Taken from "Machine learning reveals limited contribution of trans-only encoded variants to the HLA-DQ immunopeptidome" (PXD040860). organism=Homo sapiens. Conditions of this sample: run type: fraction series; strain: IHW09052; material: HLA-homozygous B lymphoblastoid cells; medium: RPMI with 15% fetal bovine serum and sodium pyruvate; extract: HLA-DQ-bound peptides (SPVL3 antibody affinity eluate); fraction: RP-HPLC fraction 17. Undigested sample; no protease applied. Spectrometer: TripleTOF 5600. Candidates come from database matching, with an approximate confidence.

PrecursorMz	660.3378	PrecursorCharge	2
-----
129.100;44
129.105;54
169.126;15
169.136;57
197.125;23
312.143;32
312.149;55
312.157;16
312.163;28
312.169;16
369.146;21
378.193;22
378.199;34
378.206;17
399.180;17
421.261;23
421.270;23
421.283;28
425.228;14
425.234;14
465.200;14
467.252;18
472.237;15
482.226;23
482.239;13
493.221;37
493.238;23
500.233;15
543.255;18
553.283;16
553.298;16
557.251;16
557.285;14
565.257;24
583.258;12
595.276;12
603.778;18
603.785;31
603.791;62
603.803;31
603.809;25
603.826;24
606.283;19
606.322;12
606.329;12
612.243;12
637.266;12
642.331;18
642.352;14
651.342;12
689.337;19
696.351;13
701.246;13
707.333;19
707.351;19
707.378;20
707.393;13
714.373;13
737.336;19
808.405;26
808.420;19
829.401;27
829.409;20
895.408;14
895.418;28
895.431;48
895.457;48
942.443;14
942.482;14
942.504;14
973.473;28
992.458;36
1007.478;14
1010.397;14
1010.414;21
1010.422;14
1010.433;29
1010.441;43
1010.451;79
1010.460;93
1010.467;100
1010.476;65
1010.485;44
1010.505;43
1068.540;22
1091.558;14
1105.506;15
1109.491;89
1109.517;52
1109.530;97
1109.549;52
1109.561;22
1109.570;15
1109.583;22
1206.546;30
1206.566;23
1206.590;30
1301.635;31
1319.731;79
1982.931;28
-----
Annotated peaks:
- int PVD, 312.157
- y4, 378.199
- b4, 425.234
- y5, 493.221
- int PVDST, 500.233
- y12-NH3(2+), 595.276
- y12(2+), 603.791
- y6, 606.322
- precursor-H2O(2+), 651.342
- y7-H2O, 689.337
- b7-H2O, 696.351
- y7, 707.351
- b7, 714.373
- y8, 808.405
- y9, 895.431
- b9, 942.482
- y10-H2O, 992.458
- y10, 1010.467
- b11-H2O, 1068.540
- y11-H2O, 1091.558
- y11, 1109.530
- y12, 1206.590
Candidates:
#1 LPVDSTTLDGSKS [99%]
PTMs: none; Precursor error: -0.4 ppm; Share of listed intensity explained: 24%; Taxon: Homo sapiens; Residues the ladder does not order: G10-S13